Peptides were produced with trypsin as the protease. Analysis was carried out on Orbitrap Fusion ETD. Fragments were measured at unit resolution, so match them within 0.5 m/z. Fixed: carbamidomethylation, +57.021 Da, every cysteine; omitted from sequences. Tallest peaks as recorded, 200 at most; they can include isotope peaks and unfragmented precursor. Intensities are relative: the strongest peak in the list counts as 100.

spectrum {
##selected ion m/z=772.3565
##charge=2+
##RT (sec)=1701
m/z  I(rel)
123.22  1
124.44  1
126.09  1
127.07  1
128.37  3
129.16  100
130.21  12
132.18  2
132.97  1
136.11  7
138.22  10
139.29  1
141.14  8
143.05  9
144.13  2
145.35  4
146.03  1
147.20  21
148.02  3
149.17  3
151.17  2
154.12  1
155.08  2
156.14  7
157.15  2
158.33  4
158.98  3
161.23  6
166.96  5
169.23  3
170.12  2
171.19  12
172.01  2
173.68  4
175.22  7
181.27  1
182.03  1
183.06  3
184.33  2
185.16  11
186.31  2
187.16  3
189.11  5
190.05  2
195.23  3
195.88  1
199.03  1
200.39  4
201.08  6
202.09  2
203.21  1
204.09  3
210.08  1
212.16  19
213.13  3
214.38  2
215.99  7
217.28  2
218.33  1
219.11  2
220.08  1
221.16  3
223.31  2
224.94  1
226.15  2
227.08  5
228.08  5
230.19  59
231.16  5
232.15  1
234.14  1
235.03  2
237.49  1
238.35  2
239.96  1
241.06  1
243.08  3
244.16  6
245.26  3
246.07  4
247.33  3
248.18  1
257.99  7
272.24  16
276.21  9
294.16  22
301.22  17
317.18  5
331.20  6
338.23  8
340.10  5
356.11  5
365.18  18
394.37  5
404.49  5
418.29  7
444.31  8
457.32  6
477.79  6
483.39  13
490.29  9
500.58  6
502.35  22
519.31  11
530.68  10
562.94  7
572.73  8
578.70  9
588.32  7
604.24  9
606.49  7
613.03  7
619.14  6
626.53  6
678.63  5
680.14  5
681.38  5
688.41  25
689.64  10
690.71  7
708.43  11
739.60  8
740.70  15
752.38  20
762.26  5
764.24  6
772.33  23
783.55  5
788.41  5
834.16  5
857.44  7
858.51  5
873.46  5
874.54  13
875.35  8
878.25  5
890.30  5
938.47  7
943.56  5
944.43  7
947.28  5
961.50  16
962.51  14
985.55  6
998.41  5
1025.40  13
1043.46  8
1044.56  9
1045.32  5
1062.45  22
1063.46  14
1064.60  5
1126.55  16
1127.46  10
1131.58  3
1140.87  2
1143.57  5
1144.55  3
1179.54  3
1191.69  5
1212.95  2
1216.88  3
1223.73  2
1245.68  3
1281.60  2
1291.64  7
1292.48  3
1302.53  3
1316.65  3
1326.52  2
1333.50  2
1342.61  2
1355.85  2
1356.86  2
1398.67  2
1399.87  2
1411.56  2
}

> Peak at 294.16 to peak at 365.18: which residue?
Observed 71.02, residue mass 71.04, matched to alanine (A).

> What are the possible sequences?
STTKTSWGTNDAM[Oxidation]K (almost certain, 99%)

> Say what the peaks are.
129.16 is y1-H2O, 147.20 is y1, 171.19 is b2-H2O, 189.11 is b2, 272.24 is b3-H2O, 276.21 is y2-H2O, 294.16 is y2, 365.18 is y3, 418.29 is b4, 502.35 is b5-NH3, 519.31 is b5, 588.32 is b6-H2O, 752.38 is y7, 938.47 is y8, 1025.40 is y9, 1126.55 is y10, 1127.46 is y10 isotope, 1179.54 is b11